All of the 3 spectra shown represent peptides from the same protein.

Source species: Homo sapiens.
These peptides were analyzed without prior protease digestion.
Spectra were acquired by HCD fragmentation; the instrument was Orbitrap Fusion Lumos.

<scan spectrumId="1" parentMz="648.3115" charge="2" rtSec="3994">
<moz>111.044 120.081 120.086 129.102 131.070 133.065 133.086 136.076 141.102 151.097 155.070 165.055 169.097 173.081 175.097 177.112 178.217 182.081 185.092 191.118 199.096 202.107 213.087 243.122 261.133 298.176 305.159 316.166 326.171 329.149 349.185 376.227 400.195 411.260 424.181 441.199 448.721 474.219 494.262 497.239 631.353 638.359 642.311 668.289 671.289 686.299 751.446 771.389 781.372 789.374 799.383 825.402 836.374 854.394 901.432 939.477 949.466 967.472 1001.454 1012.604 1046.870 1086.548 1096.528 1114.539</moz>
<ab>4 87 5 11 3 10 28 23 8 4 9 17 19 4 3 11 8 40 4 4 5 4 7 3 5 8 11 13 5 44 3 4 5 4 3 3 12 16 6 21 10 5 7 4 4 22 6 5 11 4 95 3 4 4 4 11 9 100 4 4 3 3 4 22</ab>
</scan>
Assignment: KTEDPDLPAFY
Confidence in the match: 99%
Marked peaks:
120.081 imm(F)
136.076 imm(Y)
141.102 internal-PA-28
169.097 internal-PA
182.081 y1
185.092 internal-DP-28
213.087 internal-DP
316.166 internal-PAF
326.171 internal-PDL
329.149 y2
400.195 b7^2
441.199 internal-DPDL
448.721 b8^2
474.219 b4
494.262 internal-PDLPA
497.239 y4
668.289 b6-18
686.299 b6
771.389 a7
781.372 b7-18
799.383 b7
939.477 a9
949.466 b9-18
967.472 b9
1086.548 a10
1096.528 b10-18
1114.539 b10

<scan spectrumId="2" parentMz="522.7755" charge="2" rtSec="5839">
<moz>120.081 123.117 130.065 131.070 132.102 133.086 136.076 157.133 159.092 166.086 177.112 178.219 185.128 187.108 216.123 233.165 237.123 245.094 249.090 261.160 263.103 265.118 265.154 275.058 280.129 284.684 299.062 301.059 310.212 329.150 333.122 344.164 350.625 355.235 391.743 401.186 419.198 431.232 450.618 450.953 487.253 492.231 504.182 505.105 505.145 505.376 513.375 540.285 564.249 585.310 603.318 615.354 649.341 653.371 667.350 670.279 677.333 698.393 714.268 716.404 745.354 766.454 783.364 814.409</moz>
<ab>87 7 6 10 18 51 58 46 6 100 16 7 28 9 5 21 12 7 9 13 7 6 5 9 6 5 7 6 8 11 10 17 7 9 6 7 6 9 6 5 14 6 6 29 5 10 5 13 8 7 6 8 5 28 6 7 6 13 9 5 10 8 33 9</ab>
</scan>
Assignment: ALIGLM(+15.99)TYF
Confidence in the match: 99%
Marked peaks:
120.081 imm(F)
136.076 imm(Y)
157.133 a2
166.086 y1
185.128 b2
329.150 y2
355.235 b4
419.198 internal-GLM(+15.99)T
431.232 internal-IGLM(+15.99)
615.354 b6
698.393 b7-18
716.404 b7

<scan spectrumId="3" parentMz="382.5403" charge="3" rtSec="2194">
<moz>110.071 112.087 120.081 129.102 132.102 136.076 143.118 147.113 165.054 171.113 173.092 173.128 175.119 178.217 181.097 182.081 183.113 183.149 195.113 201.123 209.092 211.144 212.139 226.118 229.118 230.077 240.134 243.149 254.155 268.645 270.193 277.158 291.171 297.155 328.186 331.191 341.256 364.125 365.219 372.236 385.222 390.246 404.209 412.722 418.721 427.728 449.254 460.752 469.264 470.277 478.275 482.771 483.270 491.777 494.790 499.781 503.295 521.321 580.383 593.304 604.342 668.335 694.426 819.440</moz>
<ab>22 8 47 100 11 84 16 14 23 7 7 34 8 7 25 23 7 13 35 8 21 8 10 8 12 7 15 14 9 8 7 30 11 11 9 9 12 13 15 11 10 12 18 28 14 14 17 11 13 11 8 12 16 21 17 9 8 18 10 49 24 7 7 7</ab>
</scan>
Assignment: (-17.03)-QPLRDSRKY
Confidence in the match: 99%
Marked peaks:
112.087 imm(R-17)
136.076 imm(Y)
181.097 a2
182.081 y1
209.092 b2
268.645 y4-17^2
277.158 y4^2
297.155 b5^2
372.236 internal-SRK
404.209 y6-17^2
412.722 y6^2
418.721 b7^2
449.254 y3-17
460.752 y7-17^2
469.264 y7^2
478.275 b4
482.771 b8^2
593.304 b5
668.335 y5

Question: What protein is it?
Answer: Pre-mRNA-processing-splicing factor 8 (PRPF8, Q6P2Q9).